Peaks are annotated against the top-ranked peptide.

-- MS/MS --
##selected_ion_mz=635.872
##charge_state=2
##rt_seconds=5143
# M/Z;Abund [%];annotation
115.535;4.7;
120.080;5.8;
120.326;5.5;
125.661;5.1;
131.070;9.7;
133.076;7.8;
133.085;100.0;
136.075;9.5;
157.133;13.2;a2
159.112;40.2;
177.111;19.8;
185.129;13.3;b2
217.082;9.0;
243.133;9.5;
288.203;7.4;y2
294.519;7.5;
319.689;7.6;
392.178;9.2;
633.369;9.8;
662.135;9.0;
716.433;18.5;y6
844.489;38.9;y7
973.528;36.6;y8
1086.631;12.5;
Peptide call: LALEQDTLVIR
Match probability: 0.99
Modifications: none
Chemical formula: C56H99N15O18
Theoretical neutral mass: 1269.7293 Da
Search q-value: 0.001
Protein match: 23.6 kDa heat shock protein, mitochondrial (HSP23.6, Q96331)
Position in protein: 134-144
Species: Arabidopsis thaliana
Observed mass: 1269.729 Da
Order not fixed by the main ion series: L1-A2, D6-V9, I10-R11

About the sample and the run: Source species: Arabidopsis thaliana. Sample conditions: material: leaf; extract: anti-GFP immunoprecipitate, on-bead tryptic digest. The protease here was trypsin. Instrument | LTQ Orbitrap.